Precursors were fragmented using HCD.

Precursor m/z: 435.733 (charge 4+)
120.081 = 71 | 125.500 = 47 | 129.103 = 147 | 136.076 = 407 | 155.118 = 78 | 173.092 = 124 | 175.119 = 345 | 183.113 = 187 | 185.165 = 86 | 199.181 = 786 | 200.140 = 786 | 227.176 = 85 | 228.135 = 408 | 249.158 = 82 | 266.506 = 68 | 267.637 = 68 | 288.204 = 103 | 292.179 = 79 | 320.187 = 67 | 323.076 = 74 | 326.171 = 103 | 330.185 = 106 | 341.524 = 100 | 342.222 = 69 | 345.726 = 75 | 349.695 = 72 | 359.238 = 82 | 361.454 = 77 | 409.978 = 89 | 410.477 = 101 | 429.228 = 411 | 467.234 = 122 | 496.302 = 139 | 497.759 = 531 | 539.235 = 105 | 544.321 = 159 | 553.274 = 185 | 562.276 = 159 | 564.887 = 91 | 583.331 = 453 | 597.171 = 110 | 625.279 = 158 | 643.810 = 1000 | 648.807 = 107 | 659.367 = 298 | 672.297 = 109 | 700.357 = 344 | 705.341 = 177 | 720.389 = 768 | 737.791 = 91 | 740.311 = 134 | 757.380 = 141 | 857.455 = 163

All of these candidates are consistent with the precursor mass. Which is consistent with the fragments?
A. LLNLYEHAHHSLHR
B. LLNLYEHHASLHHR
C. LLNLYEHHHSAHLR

Answer: C
Ion types: b and y; matched: 10 for A, 11 for B and 14 for C.

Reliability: firm
Peaks accounted for: 175.12 y1, 288.20 y2, 496.30 y4, 583.33 y5, 720.39 y6, 857.46 y7, 429.23 y7++, 497.76 y8++, 562.28 y9++, 643.81 y10++, 700.36 y11++, 467.23 y11+++, 757.38 y12++, 227.18 b2, 553.27 y9-H2O++, 199.18 a2, 200.14 int(LN-CO), 228.14 int(LN), 136.08 Y immonium